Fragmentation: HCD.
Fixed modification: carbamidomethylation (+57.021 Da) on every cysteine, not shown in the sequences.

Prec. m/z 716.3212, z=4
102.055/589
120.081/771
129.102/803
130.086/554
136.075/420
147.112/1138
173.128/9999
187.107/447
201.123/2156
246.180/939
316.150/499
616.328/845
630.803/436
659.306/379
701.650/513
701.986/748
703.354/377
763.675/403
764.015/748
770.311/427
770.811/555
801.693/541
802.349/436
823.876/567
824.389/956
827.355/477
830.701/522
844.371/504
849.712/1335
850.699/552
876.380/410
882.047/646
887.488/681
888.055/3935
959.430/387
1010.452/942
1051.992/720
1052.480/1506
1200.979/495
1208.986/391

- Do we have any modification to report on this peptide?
  None to report.

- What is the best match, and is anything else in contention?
  SLDGSNWGQEQREDHLCFSPGSEVK [almost certain, 99%]

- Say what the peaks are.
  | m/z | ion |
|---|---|
| 147.112 | y1 |
| 246.180 | y2 |
| 616.328 | y6 |
| 703.354 | y7 |
| 1010.452 | y9 |
| 630.803 | y11²⁺ |
| 959.430 | y16²⁺ |
| 1051.992 | y18²⁺ |
| 701.650 | y18³⁺ |
| 763.675 | y19³⁺ |
| 801.693 | y20³⁺ |
| 830.701 | y21³⁺ |
| 849.712 | y22³⁺ |
| 888.055 | y23³⁺ |
| 201.123 | b2 |
| 316.150 | b3 |
| 129.102 | y1-H2O |
| 130.086 | y1-NH3 |
| 173.128 | a2 |
| 102.055 | imm. E |
| 120.081 | imm. F |
| 701.986 | y18³⁺ 13C |
| 764.015 | y19³⁺ 13C |

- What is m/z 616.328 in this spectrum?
  m/z 616.328 is assigned as y6, that is, the last 6 residues (PGSEVK), charge 1+.